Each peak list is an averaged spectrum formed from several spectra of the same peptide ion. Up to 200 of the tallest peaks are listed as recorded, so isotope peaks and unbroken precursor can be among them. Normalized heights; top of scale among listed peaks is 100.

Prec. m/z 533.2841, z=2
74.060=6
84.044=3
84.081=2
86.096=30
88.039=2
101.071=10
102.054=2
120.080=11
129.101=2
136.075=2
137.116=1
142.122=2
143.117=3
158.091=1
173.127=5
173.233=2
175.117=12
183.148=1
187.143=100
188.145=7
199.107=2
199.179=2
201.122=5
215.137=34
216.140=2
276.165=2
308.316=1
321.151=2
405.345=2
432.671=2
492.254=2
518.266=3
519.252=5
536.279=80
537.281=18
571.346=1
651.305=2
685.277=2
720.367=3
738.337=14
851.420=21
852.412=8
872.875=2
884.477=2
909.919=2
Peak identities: y1 (175.117), y2 (276.165), y4 (536.279), y5 (651.305), y6 (738.337), y7 (851.420), b2 (215.137), y1-NH3 (158.091), y4-H2O (518.266), y4-NH3 (519.252), a2 (187.143), internal LS-CO (173.127), internal LS (201.122), imm T (74.060), imm L/I (86.096), imm D (88.039), a2 M+1 (188.145), b2 M+1 (216.140), y4 M+1 (537.281), y7 M+1 (852.412)
Call: LTLSDIM(+15.99)TR (0.99)
Modifications: oxidation on M7 | Theoretical neutral mass: 1064.5536 Da | Matched intensity: 85% | Backbone bonds with an ion: 6 of 8 | Organism: Mus musculus

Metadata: Species: Mus musculus. Tandem mass spectra were obtained by HCD.